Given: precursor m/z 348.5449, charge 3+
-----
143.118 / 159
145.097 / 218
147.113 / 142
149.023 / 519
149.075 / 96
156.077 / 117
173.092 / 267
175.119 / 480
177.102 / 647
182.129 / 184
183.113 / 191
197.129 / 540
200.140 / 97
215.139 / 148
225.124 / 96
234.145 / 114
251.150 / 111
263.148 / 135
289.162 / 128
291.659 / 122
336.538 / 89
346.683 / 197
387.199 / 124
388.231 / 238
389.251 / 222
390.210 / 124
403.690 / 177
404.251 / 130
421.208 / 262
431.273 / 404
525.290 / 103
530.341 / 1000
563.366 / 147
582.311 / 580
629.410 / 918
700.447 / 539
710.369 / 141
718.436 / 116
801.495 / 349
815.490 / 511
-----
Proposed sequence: ELTAVVQKR
Probability: 0.99
Modified residues: none
Monoisotopic mass: 1042.6135 Da
Precursor mass error: -0.6 ppm
Intensity explained: 36%
Protein: Small ribosomal subunit protein uS3 (Rps3, P62908)
Protein's organism: Mus musculus
Explained peaks: 175.119 (y1), 431.273 (y3), 530.341 (y4), 629.410 (y5), 700.447 (y6), 801.495 (y7), 225.124 (b2-H2O), 215.139 (a2)

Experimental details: Biological source: Mus musculus. Digestion enzyme: trypsin. MS used: Q Exactive HF. Peaks come from MaxQuant's processed lists, in which most multiply charged fragments are given as 1+.